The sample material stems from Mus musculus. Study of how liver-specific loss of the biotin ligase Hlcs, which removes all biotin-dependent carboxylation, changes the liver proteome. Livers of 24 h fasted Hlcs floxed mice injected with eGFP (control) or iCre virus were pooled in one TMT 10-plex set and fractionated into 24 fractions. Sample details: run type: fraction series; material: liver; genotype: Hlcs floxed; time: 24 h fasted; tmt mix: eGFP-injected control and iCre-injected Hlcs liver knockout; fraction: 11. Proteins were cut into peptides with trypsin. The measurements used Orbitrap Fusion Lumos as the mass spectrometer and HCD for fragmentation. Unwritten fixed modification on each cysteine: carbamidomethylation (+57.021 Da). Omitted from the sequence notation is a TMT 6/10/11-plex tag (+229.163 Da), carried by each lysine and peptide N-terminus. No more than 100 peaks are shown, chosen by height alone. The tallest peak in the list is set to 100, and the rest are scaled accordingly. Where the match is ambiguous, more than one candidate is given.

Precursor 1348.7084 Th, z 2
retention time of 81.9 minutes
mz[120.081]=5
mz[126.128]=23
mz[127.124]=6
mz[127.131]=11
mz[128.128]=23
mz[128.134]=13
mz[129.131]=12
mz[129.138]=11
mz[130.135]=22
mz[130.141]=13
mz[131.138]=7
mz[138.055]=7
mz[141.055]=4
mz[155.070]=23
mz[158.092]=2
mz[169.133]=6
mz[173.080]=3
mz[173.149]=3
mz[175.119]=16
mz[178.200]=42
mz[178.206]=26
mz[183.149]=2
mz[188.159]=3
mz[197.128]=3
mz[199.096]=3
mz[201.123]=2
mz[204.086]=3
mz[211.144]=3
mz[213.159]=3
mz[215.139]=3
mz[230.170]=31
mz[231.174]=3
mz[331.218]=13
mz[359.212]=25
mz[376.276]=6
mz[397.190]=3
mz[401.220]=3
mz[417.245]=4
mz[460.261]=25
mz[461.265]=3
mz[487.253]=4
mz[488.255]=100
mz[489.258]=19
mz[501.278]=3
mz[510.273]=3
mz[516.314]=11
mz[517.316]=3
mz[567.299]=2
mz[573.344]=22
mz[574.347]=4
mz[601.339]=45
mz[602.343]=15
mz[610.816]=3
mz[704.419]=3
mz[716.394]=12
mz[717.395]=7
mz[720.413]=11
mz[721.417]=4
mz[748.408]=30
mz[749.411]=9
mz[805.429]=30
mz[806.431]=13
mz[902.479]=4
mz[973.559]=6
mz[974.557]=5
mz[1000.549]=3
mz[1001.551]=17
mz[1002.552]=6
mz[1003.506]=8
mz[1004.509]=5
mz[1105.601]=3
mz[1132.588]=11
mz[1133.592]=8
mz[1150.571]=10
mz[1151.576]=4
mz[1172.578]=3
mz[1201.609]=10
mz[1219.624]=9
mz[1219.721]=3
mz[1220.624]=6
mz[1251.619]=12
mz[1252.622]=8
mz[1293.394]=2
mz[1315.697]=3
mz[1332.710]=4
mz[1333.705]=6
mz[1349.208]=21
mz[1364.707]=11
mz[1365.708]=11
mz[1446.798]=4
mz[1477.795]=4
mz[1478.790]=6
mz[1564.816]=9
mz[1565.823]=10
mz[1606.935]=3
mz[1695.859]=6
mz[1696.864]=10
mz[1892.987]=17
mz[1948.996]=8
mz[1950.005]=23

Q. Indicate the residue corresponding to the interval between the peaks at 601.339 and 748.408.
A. Delta = 147.069; match: phenylalanine (F) (residue mass 147.068).

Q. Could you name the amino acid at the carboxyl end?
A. Arginine [R].

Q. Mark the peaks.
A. {"120.081": "Imm-F", "126.128": "reporter", "127.124": "reporter", "127.131": "reporter", "128.128": "reporter", "128.134": "reporter", "129.131": "reporter", "129.138": "reporter", "130.135": "reporter", "130.141": "reporter", "131.138": "reporter", "158.092": "y_1-NH3", "169.133": "internal-PV-CO", "175.119": "y_1", "197.128": "internal-PV", "201.123": "internal-SI", "213.159": "internal-VL", "215.139": "internal-LT", "230.170": "cleaved tag", "231.174": "cleaved tag isotope", "331.218": "a_1", "359.212": "b_1", "401.220": "internal-FGPV", "417.245": "y_3", "460.261": "a_2", "461.265": "a_2 isotope", "488.255": "b_2", "489.258": "b_2 isotope", "516.314": "y_4", "517.316": "y_4 isotope", "573.344": "a_3", "574.347": "a_3 isotope", "601.339": "b_3", "602.343": "b_3 isotope", "716.394": "y_6", "717.395": "y_6 isotope", "720.413": "a_4", "721.417": "a_4 isotope", "748.408": "b_4", "749.411": "b_4 isotope", "805.429": "b_5", "806.431": "b_5 isotope", "902.479": "b_6", "973.559": "a_7", "974.557": "a_7 isotope", "1001.551": "b_7", "1002.552": "b_7 isotope", "1003.506": "y_9", "1004.509": "y_9 isotope", "1132.588": "b_8", "1133.592": "b_8 isotope", "1150.571": "y_10", "1151.576": "y_10 isotope", "1201.609": "b_9-H2O", "1219.624": "b_9", "1220.624": "b_9 isotope", "1251.619": "y_11", "1252.622": "y_11 isotope", "1332.710": "b_10", "1333.705": "b_10 isotope", "1364.707": "y_12", "1365.708": "y_12 isotope", "1477.795": "y_13", "1478.790": "y_13 isotope", "1564.816": "y_14", "1565.823": "y_14 isotope", "1695.859": "y_15", "1696.864": "y_15 isotope", "1948.996": "y_18"}

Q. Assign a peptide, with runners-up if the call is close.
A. EEIFGPVMSILTFGTEAEVLER
Est. probability: 99%